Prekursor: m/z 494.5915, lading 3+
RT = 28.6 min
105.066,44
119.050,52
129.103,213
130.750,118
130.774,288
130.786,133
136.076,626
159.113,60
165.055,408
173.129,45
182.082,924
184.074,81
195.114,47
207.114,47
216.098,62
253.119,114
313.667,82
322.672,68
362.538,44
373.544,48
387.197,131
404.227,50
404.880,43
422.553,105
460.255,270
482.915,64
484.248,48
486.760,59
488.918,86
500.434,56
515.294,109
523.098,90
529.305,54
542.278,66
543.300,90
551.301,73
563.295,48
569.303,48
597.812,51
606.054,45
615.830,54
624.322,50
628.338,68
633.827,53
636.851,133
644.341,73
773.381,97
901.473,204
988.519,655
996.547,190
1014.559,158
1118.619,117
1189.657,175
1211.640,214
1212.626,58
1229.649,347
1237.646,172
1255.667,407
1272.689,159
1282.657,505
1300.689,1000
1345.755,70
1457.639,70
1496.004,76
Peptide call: RTEKEEKLSQAY
Confidence in the match: 99%
Mods: none
Monoisotopic mass: 1480.7522 Da
Precursor error: +0.3 ppm
Cleavages seen: 9 of 11
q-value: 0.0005
Species: Homo sapiens
Residues the ladder does not order: R1-E3
Identified fragments:
mz,ion
136.076,imm Y
182.082,y1
216.098,internal SQ
253.119,y2
313.667,b5-H2O++
322.672,b5++
387.197,b3
488.918,precursor-NH3+++
515.294,b4
551.301,b9++
644.341,b5
773.381,b6
901.473,b7
996.547,b8-H2O
1014.559,b8
1211.640,b10-H2O
1212.626,b10-NH3
1229.649,b10
1272.689,a11
1300.689,b11

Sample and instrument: Source organism: Homo sapiens. Data were acquired on peptides that had not been treated with a protease. Spectra were acquired on Q Exactive HF.